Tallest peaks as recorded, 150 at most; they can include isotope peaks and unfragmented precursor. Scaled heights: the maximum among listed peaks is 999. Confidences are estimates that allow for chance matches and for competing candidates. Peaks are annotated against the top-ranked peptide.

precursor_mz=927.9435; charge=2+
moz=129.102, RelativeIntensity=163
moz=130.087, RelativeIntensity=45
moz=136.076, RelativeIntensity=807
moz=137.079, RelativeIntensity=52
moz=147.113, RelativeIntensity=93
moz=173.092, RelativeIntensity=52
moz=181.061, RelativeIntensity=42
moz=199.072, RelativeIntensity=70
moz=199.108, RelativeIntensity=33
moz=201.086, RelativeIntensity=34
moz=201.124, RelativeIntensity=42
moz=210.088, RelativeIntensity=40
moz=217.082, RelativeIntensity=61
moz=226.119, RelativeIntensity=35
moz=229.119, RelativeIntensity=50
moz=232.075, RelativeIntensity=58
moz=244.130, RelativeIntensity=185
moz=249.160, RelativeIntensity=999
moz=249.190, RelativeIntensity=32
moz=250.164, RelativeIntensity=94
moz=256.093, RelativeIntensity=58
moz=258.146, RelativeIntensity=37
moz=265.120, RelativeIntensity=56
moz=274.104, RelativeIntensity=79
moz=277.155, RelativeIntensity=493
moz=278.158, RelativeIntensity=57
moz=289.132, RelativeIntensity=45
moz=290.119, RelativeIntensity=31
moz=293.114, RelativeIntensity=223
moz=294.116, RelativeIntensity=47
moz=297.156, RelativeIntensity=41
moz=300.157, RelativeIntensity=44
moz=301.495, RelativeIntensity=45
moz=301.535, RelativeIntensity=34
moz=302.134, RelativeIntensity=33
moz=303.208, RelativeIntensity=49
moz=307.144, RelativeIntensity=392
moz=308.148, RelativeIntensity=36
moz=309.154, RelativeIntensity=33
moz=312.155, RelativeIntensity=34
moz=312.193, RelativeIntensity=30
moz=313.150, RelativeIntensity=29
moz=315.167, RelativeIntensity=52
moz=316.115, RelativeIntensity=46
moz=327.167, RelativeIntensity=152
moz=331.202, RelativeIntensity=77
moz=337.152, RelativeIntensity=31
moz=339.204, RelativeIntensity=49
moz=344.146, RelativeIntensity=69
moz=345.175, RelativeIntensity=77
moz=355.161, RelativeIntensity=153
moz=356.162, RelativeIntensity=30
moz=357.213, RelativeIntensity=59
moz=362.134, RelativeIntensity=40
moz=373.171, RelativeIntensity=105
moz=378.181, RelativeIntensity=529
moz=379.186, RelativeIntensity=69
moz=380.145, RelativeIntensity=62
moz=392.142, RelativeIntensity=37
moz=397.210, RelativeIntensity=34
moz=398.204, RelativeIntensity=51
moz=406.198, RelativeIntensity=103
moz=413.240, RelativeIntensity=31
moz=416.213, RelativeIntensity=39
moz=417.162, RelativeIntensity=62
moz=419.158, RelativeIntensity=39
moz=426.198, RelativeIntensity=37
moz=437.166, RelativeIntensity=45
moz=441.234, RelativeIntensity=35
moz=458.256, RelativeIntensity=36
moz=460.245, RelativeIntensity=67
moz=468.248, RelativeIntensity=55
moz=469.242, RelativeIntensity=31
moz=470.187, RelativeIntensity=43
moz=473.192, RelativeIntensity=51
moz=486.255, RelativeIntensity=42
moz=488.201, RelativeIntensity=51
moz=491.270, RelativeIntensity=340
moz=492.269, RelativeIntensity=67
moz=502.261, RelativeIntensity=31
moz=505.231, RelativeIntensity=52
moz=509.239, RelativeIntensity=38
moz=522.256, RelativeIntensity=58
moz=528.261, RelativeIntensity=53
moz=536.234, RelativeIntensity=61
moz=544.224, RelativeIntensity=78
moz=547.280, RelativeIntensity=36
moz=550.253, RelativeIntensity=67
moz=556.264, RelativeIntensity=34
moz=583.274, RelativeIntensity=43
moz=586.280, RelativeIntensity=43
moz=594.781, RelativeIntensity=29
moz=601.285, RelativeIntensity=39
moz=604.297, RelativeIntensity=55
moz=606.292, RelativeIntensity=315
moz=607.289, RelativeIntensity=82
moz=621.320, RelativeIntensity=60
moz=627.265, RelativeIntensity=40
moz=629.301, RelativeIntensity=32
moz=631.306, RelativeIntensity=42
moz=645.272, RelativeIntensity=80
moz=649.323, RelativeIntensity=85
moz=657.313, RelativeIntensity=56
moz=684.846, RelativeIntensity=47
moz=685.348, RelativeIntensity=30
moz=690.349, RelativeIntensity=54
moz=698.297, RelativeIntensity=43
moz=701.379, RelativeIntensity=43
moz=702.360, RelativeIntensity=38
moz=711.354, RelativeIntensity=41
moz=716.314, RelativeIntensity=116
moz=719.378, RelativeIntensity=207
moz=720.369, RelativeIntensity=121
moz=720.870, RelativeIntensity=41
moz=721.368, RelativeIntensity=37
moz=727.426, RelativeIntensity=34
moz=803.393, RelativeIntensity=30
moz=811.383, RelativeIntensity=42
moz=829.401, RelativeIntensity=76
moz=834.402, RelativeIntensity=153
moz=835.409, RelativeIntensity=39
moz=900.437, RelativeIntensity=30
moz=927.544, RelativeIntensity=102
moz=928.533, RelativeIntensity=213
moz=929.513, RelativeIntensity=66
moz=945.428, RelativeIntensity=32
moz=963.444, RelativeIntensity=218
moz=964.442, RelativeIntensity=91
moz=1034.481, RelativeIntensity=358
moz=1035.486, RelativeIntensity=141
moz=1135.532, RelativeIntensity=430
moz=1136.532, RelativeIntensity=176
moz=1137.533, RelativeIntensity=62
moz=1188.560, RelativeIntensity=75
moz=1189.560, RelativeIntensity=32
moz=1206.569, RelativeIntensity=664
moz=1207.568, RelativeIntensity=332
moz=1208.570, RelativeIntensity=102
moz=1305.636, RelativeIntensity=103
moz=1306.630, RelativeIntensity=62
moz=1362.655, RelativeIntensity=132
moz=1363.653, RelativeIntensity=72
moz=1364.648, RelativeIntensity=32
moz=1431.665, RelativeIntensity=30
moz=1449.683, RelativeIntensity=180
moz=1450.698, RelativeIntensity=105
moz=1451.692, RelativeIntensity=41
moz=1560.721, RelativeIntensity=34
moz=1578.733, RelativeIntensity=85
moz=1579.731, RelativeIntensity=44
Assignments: 129.102 y1-H2O, 130.087 y1-NH3, 136.076 imm(Y), 137.079 imm(Y) M+1, 147.113 y1, 173.092 int AT, 199.072 int ES-H2O, 201.086 int AE, 201.124 int DI-CO, 217.082 int ES, 226.119 int SGV-H2O, 229.119 int DI, 232.075 int AC(cam), 244.130 int SGV, 249.160 a2, 250.164 a2 M+1, 256.093 int ESG-H2O, 265.120 int YE-CO, 274.104 int ESG, 277.155 b2, 278.158 b2 M+1, 289.132 y2-H2O, 290.119 y2-NH3, 293.114 int YE, 294.116 int YE M+1, 300.157 int DIA, 302.134 int TAE, 307.144 y2, 308.148 y2 M+1, 315.167 int SGVA, 316.115 int AED, 344.146 int DID, 362.134 int YES-H2O, 373.171 int ESGV, 378.181 y3, 379.186 y3 M+1, 380.145 int YES, 406.198 b3, 413.240 int IDIA, 417.162 int TAED, 437.166 int YESG, 473.192 int EDID, 491.270 y4, 492.269 y4 M+1, 509.239 y9-NH3^2, 522.256 a5, 550.253 b5, 594.781 y11-H2O^2, 606.292 y5, 631.306 b6-H2O, 649.323 b6, 719.378 y6, 803.393 b8-H2O, 834.402 y7, 835.409 y7 M+1, 945.428 y8-H2O, 963.444 y8, 964.442 y8 M+1, 1034.481 y9, 1035.486 y9 M+1, 1135.532 y10, 1136.532 y10 M+1, 1137.533 y10 M+2, 1188.560 y11-H2O, 1189.560 y11-H2O M+1, 1206.569 y11, 1207.568 y11 M+1, 1208.570 y11 M+2, 1305.636 y12, 1306.630 y12 M+1, 1362.655 y13, 1363.653 y13 M+1, 1364.648 y13 M+2, 1431.665 y14-H2O, 1449.683 y14, 1450.698 y14 M+1, 1451.692 y14 M+2, 1560.721 y15-H2O, 1578.733 y15, 1579.731 y15 M+1
Possible sequences:
#1 LYESGVATAEDIDIAC(cam)K, possible, 50%
#2 LYESGVATAEDIDLAC(cam)K, possible, 50%
The I/L forms fit the peaks equally well.
Observed mass: 1853.872 Da

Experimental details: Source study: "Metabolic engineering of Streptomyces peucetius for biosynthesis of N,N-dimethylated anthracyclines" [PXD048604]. The sample was obtained from Streptomyces peucetius subsp. caesius. Digested with trypsin. Recorded with HCD fragmentation (instrument: Q Exactive HF).